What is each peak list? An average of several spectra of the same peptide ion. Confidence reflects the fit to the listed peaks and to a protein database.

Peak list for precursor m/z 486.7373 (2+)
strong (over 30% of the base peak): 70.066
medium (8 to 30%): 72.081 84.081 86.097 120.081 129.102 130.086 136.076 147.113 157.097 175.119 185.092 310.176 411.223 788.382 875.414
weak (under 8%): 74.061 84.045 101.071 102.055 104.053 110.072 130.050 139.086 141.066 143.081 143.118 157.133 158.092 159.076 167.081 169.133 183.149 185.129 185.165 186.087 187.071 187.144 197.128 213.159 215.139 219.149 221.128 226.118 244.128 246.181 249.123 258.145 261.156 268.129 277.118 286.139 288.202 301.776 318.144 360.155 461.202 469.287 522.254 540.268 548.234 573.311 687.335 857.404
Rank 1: PSTFETYK (confident, 99%)
Elemental formula: C45H65N9O15 | Bonds covered: 7 of 7 | Order not shown by the fragments: none
Fragment matches: 147.113 y1+, 310.176 y2+, 411.223 y3+, 540.268 y4+, 687.335 y5+, 788.382 y6+, 875.414 y7+, 185.092 b2+, 286.139 b3+, 129.102 y1-H2O+, 130.086 y1-NH3+, 522.254 y4-H2O+, 857.404 y7-H2O+, 167.081 b2-H2O+, 268.129 b3-H2O+, 157.097 a2+, 258.145 a3+, 221.128 internal-TF-CO, 249.123 internal-TF, 277.118 internal-FE, 70.066 imm(P), 74.061 imm(T), 84.045 imm(E-H2O), 84.081 imm(K-NH3), 102.055 imm(E), 120.081 imm(F), 136.076 imm(Y)

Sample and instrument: Derived from Escherichia coli. These are HCD spectra.